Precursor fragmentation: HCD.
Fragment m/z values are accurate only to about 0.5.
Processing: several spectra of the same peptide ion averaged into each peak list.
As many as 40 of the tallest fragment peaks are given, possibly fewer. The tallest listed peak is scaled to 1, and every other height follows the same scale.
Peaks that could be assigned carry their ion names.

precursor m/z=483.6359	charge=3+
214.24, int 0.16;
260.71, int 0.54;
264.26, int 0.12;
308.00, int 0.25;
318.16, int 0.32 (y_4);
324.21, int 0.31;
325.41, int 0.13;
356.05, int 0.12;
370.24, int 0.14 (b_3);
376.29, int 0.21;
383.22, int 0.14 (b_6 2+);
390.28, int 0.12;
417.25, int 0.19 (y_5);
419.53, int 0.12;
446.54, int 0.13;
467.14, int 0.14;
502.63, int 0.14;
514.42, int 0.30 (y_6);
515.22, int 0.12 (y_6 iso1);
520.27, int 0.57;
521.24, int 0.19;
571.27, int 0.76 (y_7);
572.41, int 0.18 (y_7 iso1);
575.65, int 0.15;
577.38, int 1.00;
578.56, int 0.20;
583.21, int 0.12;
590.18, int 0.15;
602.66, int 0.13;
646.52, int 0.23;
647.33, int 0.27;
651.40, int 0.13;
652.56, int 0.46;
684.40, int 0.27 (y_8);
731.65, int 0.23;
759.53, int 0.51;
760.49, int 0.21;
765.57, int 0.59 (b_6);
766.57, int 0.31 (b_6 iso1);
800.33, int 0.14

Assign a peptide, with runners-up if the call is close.
* KQIL[Label:13C(6)]YLLGPVGGGK (0.99)

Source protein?
Serine/threonine kinase YeaG (yeaG, P0ACY3), residues 103 to 116.

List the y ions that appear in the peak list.
y4, y5, y6, y7 and y8.

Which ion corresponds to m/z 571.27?
m/z 571.27 is identified as y_7, representing the last 7 residues (GPVGGGK), charge 1+.